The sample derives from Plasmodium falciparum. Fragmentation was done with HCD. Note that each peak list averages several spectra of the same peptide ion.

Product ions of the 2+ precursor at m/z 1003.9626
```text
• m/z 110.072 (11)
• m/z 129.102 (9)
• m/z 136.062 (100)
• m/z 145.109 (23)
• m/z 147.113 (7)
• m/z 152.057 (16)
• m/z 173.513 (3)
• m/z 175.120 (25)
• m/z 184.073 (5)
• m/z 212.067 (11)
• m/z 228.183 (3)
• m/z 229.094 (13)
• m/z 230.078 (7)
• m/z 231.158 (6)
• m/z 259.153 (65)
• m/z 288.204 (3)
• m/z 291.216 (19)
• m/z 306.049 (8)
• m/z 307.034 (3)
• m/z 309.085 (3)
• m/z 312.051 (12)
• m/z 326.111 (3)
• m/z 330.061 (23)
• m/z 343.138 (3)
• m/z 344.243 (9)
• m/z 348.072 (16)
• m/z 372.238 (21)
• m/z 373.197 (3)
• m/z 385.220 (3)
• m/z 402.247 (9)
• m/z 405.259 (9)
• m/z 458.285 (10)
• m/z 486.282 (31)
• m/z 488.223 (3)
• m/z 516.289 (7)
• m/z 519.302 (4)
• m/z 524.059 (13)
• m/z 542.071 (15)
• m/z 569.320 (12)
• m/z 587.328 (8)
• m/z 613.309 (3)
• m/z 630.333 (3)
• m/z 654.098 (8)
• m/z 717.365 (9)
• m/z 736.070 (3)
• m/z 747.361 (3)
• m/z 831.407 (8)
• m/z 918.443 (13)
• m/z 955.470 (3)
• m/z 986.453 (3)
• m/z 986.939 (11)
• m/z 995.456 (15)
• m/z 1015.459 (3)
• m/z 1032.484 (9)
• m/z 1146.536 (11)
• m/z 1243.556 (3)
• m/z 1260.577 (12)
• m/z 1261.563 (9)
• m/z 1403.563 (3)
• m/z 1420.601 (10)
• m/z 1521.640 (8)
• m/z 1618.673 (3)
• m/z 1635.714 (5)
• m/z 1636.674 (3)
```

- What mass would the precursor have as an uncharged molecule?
  Evaluating 2 × (m/z − 1.00728) gives 2005.911 Da.

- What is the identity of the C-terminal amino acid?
  Arginine, i.e. R.

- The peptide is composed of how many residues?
  Residue count: 16.

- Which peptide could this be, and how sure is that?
  (+144.10)-NINTC(+57.02)NNNSNSNNNIR
ID confidence: secure, 99%
Other possibilities: none in contention

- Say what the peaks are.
  175.120	y1 +R
288.204	y2 +I
402.247	y3 +N
516.289	y4 +N
630.333	y5 +N
717.365	y6 +S
831.407	y7 +N
918.443	y8 +S
1032.484	y9 +N
1146.536	y10 +N
1260.577	y11 +N
1420.601	y12 +C(+57.02)
1521.640	y13 +T
259.153	b1 +(+144.10)-N
372.238	b2 +I
486.282	b3 +N
587.328	b4 +T
747.361	b5 +C(+57.02)
385.220	y3-NH3
613.309	y5-NH3
1015.459	y9-NH3
1243.556	y11-NH3
1403.563	y12-NH3
1618.673	y14-NH3
569.320	b4-H2O
231.158	a1
344.243	a2
458.285	a3
995.456	p-NH3++
229.094	internal-NN
343.138	internal-NNN
145.109	cleaved tag
1261.563	y11 isotope

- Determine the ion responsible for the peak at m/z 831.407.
  For m/z 831.407, the assignment is y7: the last 7 residues (NSNNNIR), charge 1+.

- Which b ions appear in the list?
  b1, b2, b3, b4 and b5.

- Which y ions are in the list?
  y1, y2, y3, y4, y5, y6, y7, y8, y9, y10, y11, y12 and y13.